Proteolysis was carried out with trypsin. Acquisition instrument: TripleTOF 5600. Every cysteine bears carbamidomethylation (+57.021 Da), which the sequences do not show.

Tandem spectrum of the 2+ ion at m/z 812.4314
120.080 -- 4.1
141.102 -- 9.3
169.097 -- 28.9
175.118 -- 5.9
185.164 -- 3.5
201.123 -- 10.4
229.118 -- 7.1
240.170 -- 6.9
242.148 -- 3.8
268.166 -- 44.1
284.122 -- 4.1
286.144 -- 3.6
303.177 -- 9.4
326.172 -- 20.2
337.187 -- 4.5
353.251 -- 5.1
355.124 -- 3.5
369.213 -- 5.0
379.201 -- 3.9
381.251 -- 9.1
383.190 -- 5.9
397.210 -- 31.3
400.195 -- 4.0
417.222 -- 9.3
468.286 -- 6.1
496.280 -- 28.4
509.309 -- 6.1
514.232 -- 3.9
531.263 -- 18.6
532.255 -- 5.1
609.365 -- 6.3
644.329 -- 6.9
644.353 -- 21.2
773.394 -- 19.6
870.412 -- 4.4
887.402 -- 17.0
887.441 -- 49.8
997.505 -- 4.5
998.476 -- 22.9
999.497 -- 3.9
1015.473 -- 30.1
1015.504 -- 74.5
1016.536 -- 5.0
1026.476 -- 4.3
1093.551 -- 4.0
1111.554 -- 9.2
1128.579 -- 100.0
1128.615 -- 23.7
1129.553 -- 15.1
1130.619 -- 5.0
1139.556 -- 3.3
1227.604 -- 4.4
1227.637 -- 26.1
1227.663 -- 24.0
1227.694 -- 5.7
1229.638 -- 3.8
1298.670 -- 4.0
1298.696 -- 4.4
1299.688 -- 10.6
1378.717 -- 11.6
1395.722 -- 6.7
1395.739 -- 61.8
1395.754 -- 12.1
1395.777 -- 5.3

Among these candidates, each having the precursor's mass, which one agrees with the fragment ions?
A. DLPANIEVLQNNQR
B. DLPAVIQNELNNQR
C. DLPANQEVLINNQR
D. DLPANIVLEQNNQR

Which one? B, DLPAVIQNELNNQR. Matched b and y ions: 10 for A, 17 for B, 11 for C and 10 for D.

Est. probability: 0.99
Interpreted peaks:
175.12 y1 +R
303.18 y2 +Q
417.22 y3 +N
531.26 y4 +N
644.35 y5 +L
773.39 y6 +E
887.44 y7 +N
1015.50 y8 +Q
1128.58 y9 +I
1227.64 y10 +V
1298.67 y11 +A
1395.74 y12 +P
229.12 b2 +DL
326.17 b3 +P
397.21 b4 +A
496.28 b5 +V
609.37 b6 +I
400.20 y3-NH3
514.23 y4-NH3
870.41 y7-NH3
998.48 y8-NH3
1111.55 y9-NH3
1378.72 y12-NH3
379.20 b4-H2O
201.12 a2
369.21 a4
468.29 a5
141.10 int. PA-CO
169.10 int. PA
242.15 int. IQ
268.17 int. PAV
381.25 int. LPAV
509.31 int. PAVIQ